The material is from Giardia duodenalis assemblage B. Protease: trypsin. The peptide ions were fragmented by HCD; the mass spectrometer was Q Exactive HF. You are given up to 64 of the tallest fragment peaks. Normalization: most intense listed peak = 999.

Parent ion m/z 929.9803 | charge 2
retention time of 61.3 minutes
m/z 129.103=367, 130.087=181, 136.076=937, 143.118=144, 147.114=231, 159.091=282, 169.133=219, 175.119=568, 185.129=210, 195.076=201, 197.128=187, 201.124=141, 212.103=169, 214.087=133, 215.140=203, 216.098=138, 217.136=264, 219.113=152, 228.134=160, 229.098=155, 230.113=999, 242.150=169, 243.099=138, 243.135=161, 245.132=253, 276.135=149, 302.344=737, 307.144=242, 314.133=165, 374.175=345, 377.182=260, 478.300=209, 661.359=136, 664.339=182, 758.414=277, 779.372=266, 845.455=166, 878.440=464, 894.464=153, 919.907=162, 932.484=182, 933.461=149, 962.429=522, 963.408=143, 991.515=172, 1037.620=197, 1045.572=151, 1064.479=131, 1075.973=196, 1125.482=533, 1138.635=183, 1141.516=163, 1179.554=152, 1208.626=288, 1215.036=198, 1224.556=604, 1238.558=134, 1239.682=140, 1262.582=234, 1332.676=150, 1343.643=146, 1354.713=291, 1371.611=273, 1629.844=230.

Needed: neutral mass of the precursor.
1857.946 Da, i.e. (m/z − 1.00728) × 2.

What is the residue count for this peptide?
Number of residues: 16.

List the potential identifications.
TQFQDTTGLEFIAFLK (very high, 99%)

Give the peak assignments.
147.114  y1+
478.300  y4+
1037.620  y9+
1138.635  y10+
1239.682  y11+
1354.713  y12+
1629.844  y14+
230.113  b2+
377.182  b3+
129.103  y1-H2O+
130.087  y1-NH3+
212.103  b2-H2O+

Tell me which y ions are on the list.
y1, y4, y9, y10, y11, y12 and y14.

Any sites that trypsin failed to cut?
There are none.

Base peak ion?
The identity of the m/z 230.113 peak is b2+: the first 2 residues (TQ), charge 1+.

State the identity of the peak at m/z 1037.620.
The annotation at m/z 1037.620 is y9+, which stands for the last 9 residues (GLEFIAFLK), charge 1+.